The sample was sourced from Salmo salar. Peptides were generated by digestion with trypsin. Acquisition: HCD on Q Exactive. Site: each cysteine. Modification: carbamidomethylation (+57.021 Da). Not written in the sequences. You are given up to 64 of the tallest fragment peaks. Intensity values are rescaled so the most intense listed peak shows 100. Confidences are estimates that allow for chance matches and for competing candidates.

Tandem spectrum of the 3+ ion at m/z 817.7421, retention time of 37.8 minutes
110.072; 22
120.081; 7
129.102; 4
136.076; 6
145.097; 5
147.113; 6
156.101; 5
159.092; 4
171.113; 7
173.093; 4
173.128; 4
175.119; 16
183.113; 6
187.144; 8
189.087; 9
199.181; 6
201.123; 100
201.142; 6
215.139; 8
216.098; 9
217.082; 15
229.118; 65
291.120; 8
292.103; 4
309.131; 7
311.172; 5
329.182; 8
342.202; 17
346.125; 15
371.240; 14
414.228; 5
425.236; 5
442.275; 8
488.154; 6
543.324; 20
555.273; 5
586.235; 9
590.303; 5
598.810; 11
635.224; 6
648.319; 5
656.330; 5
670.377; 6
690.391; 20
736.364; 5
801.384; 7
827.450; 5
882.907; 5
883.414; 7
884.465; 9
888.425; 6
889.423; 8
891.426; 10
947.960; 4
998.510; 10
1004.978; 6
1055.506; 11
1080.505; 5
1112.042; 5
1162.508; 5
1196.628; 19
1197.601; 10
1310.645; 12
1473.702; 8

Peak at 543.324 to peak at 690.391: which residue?
Subtraction gives 147.067, which matches the residue mass of phenylalanine (F) (147.068).

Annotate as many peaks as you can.
110.07 (immonium H) | 120.08 (immonium F) | 136.08 (immonium Y) | 145.10 (internal-TA-CO) | 171.11 (internal-IG) | 173.09 (internal-TA) | 175.12 (y1) | 187.14 (internal-LT-CO) | 201.12 (a2) | 215.14 (internal-LT) | 216.10 (internal-TN) | 229.12 (b2) | 309.13 (internal-GNH) | 311.17 (internal-LTN-H2O) | 329.18 (internal-LTN) | 342.20 (b3) | 371.24 (y3) | 414.23 (y7^2) | 425.24 (b4-H2O) | 442.28 (y4) | 543.32 (y5) | 590.30 (y11-NH3^2) | 598.81 (y11^2) | 670.38 (b6) | 690.39 (y6) | 827.45 (y7) | 882.91 (y16-NH3^2) | 883.41 (y16-NH3^2 iso1) | 884.47 (y8) | 891.43 (y16^2) | 947.96 (y17^2) | 998.51 (y9) | 1004.98 (y18^2) | 1055.51 (y19^2) | 1080.51 (b20-H2O^2) | 1112.04 (y20^2) | 1196.63 (y11) | 1310.65 (y12) | 1473.70 (y13)

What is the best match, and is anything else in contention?
  DILTNIGNHYNPTNGHFTAPVR 0.99

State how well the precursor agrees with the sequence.
Theory gives m/z 817.7436; the error is then -1.9 ppm.

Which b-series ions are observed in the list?
b2, b3 and b6.

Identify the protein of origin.
Complement C1q-like protein 2 isoform X1 (LOC106599027, A0A1S3QZW3), residues 147 to 168; it is shared, with other genes numbering 1.